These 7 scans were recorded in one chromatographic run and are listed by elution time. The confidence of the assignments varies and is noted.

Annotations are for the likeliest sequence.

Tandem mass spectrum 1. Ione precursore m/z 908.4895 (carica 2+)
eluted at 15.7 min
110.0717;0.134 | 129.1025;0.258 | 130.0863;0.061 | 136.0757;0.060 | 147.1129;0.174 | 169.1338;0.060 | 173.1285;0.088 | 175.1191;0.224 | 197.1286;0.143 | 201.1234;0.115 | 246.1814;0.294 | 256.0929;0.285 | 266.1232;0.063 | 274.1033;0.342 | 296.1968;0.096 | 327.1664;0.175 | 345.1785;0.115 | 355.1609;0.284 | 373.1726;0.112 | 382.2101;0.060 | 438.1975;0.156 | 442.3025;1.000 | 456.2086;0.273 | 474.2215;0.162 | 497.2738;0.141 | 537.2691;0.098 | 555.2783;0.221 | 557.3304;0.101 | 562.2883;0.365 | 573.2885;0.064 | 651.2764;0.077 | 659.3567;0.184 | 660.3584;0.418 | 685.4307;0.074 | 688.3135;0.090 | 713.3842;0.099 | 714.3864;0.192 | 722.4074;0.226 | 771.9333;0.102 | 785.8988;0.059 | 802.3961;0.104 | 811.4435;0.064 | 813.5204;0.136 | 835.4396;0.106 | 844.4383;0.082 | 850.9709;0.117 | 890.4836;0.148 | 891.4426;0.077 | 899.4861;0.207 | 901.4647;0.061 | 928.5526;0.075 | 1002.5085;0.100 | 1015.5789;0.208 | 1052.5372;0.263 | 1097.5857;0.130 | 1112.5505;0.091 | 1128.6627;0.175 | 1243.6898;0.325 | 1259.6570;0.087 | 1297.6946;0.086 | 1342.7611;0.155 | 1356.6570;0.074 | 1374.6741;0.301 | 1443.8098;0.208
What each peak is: 147.1129 is y1+ +K; 246.1814 is y2+ +V; 442.3025 is y4+ +PV; 557.3304 is y5+ +D; 685.4307 is y6+ +K; 813.5204 is y7+ +K; 928.5526 is y8+ +D; 1015.5789 is y9+ +S; 1128.6627 is y10+ +L; 1243.6898 is y11+ +D; 1342.7611 is y12+ +V; 1443.8098 is y13+ +T; 722.4074 is y13++; 850.9709 is y16++ +GTV; 274.1033 is b3+ +N[+0.9840]GT; 373.1726 is b4+ +V; 474.2215 is b5+ +T; 573.2885 is b6+ +V; 688.3135 is b7+ +D; 1259.6570 is b12+; 1374.6741 is b13+ +D; 785.8988 is b15++ +PV; 835.4396 is b16++ +V; 129.1025 is y1-H2O+; 130.0863 is y1-NH3+; 256.0929 is b3-H2O+; 355.1609 is b4-H2O+; 456.2086 is b5-H2O+; 555.2783 is b6-H2O+; 1356.6570 is b13-H2O+; 345.1785 is a4+; 899.4861 is p-H2O++; 169.1338 is int. PV-CO; 173.1285 is int. TV-CO; 197.1286 is int. PV; 201.1234 is int. TV; 296.1968 is int. PVV
Leading candidate: N[+0.9840]GTVTVDLSDKKDPVVK
Match confidence: 99%
Other possibilities: none in contention
Explained intensity: 65%; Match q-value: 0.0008; Measured neutral mass: 1814.964 Da; Residues whose order the peaks leave open: G2-T3, P14-V15

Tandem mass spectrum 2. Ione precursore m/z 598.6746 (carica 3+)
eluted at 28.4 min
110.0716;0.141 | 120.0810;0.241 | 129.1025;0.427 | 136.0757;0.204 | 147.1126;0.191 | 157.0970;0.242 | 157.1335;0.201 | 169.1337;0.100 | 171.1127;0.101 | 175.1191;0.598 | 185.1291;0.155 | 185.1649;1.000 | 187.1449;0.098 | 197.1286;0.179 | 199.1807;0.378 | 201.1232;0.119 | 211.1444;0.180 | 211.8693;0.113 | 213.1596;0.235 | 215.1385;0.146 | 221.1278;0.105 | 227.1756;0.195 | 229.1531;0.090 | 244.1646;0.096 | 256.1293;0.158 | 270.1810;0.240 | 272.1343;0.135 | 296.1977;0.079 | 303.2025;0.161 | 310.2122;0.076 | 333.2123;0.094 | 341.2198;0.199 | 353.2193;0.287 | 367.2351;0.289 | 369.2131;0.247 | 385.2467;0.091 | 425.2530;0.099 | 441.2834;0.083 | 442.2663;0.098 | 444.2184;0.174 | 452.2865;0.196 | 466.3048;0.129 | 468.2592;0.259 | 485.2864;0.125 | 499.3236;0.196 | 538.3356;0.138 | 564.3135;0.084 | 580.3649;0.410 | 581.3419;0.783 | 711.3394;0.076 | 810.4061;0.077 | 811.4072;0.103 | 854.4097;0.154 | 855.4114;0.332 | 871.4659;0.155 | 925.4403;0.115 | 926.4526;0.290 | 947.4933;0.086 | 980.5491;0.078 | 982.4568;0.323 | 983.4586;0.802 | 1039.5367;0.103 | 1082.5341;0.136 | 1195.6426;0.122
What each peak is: 175.1191 is y1+ +R; 444.2184 is y4+ +PGD; 871.4659 is y8+; 1195.6426 is y12+; 227.1756 is b2+ +II; 272.1343 is y2-H2O+; 199.1807 is a2+
Leading candidate: IILTGTPAGVGELKPGDR
Match confidence: 60%
Other possibilities: anything else, probability 40%
Measured neutral mass: 1793.002 Da

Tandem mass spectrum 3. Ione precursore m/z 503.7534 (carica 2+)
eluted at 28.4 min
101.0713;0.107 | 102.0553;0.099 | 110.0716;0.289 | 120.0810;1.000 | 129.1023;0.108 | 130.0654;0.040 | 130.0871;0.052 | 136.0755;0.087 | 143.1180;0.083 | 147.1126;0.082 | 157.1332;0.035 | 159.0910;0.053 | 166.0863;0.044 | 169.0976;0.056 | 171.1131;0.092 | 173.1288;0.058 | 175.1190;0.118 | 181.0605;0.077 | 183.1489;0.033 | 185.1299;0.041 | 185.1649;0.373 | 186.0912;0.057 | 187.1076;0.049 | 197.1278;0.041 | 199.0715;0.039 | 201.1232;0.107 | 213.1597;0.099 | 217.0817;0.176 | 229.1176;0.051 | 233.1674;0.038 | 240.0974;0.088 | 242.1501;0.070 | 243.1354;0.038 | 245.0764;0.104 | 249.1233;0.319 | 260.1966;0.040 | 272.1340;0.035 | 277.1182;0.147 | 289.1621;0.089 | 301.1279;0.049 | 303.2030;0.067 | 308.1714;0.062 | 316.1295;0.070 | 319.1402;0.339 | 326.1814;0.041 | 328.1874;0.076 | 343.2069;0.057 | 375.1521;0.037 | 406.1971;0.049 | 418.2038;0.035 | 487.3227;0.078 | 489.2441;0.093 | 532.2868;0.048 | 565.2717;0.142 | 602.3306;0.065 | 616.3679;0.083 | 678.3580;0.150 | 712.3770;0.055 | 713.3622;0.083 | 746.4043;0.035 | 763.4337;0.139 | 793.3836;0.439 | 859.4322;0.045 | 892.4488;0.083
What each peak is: 319.1402 is y2+ +HY; 489.2441 is y4+ +GI; 602.3306 is y5+ +L; 859.4322 is y7+ +EQ; 277.1182 is b2+ +FE; 301.1279 is y2-H2O+; 713.3622 is y6-NH3+; 249.1233 is a2+; 308.1714 is int. GIH; 101.0713 is imm. Q; 102.0553 is imm. E; 110.0716 is imm. H; 120.0810 is imm. F; 136.0755 is imm. Y
Leading candidate: FEQLGIHY
Match confidence: 85%
Other possibilities: anything else, probability 15%
Explained intensity: 40%; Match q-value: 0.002; Measured neutral mass: 1005.492 Da; Residues whose order the peaks leave open: G5-I6, H7-Y8

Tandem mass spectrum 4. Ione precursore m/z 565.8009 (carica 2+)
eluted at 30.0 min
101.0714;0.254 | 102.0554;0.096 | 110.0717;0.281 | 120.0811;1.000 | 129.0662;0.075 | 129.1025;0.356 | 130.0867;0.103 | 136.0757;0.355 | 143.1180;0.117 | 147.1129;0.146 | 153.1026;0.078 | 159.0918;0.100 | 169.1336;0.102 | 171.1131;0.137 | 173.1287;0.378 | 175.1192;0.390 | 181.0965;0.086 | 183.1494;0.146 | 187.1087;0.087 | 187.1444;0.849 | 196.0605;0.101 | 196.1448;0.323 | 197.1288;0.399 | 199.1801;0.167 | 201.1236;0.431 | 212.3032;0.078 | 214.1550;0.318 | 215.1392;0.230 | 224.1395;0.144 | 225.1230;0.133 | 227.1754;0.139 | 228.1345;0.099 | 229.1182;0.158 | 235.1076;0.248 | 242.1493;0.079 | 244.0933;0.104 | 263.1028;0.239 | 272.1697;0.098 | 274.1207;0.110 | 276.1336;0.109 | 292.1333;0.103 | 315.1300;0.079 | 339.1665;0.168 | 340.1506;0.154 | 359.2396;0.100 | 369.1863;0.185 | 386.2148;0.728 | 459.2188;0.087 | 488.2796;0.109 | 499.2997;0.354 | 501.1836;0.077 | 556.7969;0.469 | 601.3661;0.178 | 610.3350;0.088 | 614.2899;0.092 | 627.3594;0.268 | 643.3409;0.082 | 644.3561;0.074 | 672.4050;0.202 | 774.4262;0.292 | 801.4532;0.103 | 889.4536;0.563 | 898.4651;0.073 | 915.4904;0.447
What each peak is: 175.1192 is y1+ +R; 386.2148 is y3+ +PN; 499.2997 is y4+ +L; 627.3594 is y5+ +Q; 774.4262 is y6+ +F; 889.4536 is y7+ +D; 242.1493 is b2+ +QL; 369.1863 is y3-NH3+; 610.3350 is y5-NH3+; 224.1395 is b2-H2O+; 225.1230 is b2-NH3+; 339.1665 is b3-H2O+; 340.1506 is b3-NH3+; 614.2899 is b5-H2O+; 101.0714 is a1+; 214.1550 is a2+; 556.7969 is p-H2O++; 201.1236 is int. LD-CO; 229.1182 is int. LD; 235.1076 is int. DF-CO; 263.1028 is int. DF; 276.1336 is int. FQ; 120.0811 is imm. F
Leading candidate: QLDFQLPNR
Match confidence: 99%
Other possibilities: none in contention
Explained intensity: 49%; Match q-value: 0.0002; Measured neutral mass: 1129.587 Da; Residues whose order the peaks leave open: Q1-L2, P7-N8

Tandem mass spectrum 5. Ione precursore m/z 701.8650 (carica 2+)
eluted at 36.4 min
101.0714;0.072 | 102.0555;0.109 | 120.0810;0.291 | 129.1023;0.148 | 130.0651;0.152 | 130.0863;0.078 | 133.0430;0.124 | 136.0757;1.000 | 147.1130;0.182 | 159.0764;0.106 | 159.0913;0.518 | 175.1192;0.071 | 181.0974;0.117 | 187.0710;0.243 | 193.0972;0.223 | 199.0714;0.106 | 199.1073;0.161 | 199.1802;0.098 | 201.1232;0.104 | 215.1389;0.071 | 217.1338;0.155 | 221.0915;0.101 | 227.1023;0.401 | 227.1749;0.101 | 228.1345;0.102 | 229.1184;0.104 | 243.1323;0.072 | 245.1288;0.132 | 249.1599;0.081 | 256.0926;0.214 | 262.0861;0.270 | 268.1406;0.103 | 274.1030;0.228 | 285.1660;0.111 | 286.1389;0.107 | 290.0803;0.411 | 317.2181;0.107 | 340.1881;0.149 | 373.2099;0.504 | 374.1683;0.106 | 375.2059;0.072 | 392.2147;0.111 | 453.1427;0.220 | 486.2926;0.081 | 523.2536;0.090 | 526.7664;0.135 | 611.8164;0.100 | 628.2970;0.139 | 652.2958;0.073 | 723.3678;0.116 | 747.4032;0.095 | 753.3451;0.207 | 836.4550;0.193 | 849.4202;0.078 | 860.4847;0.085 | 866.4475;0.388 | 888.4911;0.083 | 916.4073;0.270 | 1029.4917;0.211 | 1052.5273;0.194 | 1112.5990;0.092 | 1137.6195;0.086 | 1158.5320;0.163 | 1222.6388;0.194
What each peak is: 147.1130 is y1+ +K; 373.2099 is y3+ +PE; 486.2926 is y4+ +L; 747.4032 is y6+ +NF; 860.4847 is y7+ +I; 187.0710 is b2+ +GE; 286.1389 is b3+ +V; 129.1023 is y1-H2O+; 130.0863 is y1-NH3+; 753.3451 is b7-NH3+; 159.0764 is a2+; 101.0714 is imm. Q; 102.0555 is imm. E; 120.0810 is imm. F
Leading candidate: GEVEQINFLPEK
Match confidence: 99%
Other possibilities: none in contention
Explained intensity: 21%; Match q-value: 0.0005; Measured neutral mass: 1401.715 Da; Residues whose order the peaks leave open: G1-E2, E4-Q5, N7-F8, P10-E11

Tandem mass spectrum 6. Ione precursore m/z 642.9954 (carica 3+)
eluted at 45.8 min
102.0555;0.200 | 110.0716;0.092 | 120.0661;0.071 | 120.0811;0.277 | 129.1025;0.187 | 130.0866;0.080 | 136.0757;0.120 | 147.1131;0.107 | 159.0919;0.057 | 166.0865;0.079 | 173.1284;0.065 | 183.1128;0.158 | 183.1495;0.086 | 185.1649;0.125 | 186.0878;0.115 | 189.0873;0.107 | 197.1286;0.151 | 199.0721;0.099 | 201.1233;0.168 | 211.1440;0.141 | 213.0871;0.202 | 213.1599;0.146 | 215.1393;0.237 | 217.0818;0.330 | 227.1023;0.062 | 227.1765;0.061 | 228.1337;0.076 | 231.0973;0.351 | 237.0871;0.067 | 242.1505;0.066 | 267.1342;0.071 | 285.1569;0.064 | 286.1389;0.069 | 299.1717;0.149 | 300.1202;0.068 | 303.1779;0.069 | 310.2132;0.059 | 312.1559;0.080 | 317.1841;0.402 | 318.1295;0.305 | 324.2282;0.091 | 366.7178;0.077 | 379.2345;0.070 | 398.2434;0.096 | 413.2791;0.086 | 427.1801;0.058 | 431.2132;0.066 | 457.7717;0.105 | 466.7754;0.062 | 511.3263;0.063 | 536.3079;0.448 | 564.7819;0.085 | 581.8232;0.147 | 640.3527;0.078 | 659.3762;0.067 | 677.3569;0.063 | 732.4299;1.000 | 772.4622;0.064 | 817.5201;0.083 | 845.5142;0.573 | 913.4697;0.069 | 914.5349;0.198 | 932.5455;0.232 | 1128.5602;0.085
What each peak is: 303.1779 is y3+ +GAR; 640.3527 is y6+ +SHI; 913.4697 is y8+ +C[+57.0215]L; 1128.5602 is y10+ +SQ; 564.7819 is y10++; 312.1559 is b3-H2O+; 427.1801 is b4-H2O+; 102.0555 is a1+; 215.1393 is a2+; 110.0716 is imm. H
Leading candidate: EISDLQISQC[+57.0215]LSHIGAR
Match confidence: 65%
Other possibilities: anything else, probability 35%
Measured neutral mass: 1925.964 Da

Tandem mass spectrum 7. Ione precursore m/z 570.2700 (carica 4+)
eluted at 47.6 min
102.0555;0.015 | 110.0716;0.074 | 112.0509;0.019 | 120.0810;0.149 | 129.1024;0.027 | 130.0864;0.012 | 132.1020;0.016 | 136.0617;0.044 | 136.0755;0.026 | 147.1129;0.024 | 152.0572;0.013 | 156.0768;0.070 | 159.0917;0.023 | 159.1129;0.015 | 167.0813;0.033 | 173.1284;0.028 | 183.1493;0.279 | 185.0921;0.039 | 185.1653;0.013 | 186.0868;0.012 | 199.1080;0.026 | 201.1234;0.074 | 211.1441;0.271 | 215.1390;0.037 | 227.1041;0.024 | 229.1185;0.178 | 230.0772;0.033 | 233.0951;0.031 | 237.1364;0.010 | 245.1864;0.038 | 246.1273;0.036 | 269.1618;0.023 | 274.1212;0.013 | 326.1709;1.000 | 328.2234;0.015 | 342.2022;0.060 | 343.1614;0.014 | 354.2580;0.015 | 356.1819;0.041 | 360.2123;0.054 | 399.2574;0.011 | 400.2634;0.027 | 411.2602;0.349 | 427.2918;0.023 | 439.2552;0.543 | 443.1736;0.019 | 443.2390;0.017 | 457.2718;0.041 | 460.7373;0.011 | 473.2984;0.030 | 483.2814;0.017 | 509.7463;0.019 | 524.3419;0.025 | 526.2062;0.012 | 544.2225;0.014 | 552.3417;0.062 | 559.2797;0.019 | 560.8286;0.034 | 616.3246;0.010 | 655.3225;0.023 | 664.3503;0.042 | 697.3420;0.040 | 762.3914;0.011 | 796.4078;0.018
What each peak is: 156.0768 is y1+ +H; 509.7463 is y8++; 559.2797 is y9++ +V; 664.3503 is y11++ +PL; 443.2390 is y11+++; 102.0555 is a1+; 233.0951 is a2+; 110.0716 is imm. H; 120.0810 is imm. F
Leading candidate: EMPETDTFPLVHEHIQFAH
Match confidence: 45%
Other possibilities: anything else, probability 55%
Measured neutral mass: 2277.051 Da

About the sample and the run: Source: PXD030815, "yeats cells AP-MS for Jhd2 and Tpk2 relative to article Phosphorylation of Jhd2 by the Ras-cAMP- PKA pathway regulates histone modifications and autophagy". The sample was prepared from Saccharomyces cerevisiae. Recorded for this sample: material: affinity-purified protein complexes from cell lysate; medium: YPD rich medium; time: grown to OD600 1.0; extract: anti-FLAG or IgG bead affinity purification, on-bead trypsin digest. The sample was digested using trypsin. The fragmentation method was HCD, and the measurements were made on Q Exactive HF.